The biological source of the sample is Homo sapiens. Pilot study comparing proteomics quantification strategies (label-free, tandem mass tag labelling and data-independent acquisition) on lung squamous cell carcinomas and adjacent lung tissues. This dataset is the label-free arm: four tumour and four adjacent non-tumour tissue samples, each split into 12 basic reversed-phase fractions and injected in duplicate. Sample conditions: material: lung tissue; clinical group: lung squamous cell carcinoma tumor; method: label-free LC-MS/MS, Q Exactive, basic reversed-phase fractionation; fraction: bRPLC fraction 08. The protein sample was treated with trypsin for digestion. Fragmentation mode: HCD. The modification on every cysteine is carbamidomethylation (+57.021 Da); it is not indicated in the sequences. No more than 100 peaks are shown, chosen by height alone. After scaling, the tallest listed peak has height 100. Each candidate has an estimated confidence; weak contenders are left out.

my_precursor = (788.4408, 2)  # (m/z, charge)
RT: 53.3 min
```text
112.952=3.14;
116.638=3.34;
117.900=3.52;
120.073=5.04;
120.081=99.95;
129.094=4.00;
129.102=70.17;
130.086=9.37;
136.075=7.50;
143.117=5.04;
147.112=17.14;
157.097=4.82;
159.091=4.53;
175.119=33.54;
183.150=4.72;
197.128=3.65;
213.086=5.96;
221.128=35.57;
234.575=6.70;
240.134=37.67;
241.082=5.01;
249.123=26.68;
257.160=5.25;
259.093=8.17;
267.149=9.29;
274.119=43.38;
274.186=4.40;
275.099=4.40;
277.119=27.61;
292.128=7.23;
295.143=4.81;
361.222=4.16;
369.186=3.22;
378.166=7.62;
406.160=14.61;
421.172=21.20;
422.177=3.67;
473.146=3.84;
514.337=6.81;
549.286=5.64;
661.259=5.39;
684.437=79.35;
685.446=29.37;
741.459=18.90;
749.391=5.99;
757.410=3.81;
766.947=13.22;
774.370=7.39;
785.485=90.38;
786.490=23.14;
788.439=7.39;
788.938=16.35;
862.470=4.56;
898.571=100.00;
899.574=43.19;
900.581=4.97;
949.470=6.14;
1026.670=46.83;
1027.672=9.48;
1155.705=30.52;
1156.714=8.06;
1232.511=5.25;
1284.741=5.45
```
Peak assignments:
m/z 175.119: y1
m/z 274.186: y2
m/z 361.222: y3
m/z 684.437: y6
m/z 785.485: y7
m/z 898.571: y8
m/z 1026.670: y9
m/z 1155.705: y10
m/z 1284.741: y11
m/z 292.128: b2
m/z 421.172: b3
m/z 257.160: y2-NH3
m/z 274.119: b2-H2O
m/z 774.370: b6-NH3
m/z 788.439: prec^2+
m/z 241.082: internal-EE-H2O
m/z 249.123: internal-FE-CO
m/z 259.093: internal-EE
m/z 277.119: internal-FE
m/z 406.160: internal-FEE
m/z 120.081: Imm-F
m/z 422.177: b3 13C
m/z 685.446: y6 13C
m/z 786.490: y7 13C
m/z 899.574: y8 13C
m/z 900.581: y8 13C2
m/z 1027.672: y9 13C
m/z 1156.714: y10 13C
Rank 1: (+43.01)-TFEEKLTPLLSVR (99%)
Cleavages seen: 9 of 12 | Protein match: Serrate RNA effector molecule homolog (SRRT, Q9BXP5) | Location: 665-677 | Residues the ladder does not order: T1-F2, P8-L10